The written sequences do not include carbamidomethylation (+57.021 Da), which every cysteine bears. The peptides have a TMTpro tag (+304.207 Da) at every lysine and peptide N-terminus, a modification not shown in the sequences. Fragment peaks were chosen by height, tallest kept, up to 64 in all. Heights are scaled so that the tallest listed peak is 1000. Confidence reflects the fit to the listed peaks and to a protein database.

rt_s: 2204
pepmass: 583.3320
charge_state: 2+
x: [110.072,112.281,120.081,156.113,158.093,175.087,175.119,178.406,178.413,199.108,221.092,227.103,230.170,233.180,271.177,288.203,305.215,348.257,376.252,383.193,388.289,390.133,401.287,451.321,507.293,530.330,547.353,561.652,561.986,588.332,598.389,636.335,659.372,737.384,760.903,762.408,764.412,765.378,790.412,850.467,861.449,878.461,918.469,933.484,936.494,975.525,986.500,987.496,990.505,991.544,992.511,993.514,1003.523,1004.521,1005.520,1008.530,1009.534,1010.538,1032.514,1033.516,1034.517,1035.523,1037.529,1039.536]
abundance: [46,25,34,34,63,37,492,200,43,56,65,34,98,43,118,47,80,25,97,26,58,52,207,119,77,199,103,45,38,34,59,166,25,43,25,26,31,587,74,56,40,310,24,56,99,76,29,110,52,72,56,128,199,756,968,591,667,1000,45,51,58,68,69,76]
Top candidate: AMEEILR
Confidence: 99%
Modified residues: only the fixed ones; Elemental formula: C44[13C]7H89N11[15N]2O15S; Calculated mass: 1164.6497 Da; Precursor mass error: -0.2 ppm; Share of listed intensity explained: 30%; Cleavages seen: 6 of 6; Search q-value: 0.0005; From protein: Rab GTPase-activating protein 1-like (RABGAP1L, Q5R372); Protein positions: 58-64
Peak labels: 765.38: b4, 175.12: y1, 878.46: b5, 401.29: y3, 530.33: y4, 636.34: b3, 271.18: y2-NH3, 376.25: b1, 305.22: tag ion, 507.29: b2, 790.41: y6, 991.54: b6, 158.09: y1-NH3, 850.47: a5, 390.13: internal-MEE, 288.20: y2, 737.38: a4, 348.26: a1, 659.37: y5

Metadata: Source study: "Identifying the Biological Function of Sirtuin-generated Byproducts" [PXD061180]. Derived from Homo sapiens. The sample: strain: HCT116; material: cell lysate; extract: soluble fraction after 48-58 °C heat gradient; multiplexed treatments: water control, O-acetyl-ADP-ribose, ADP-ribose, nicotinamide, NAD, AMP (1 mM each). The protease used was trypsin. Mass spectrometer Orbitrap Fusion Lumos, fragmentation HCD.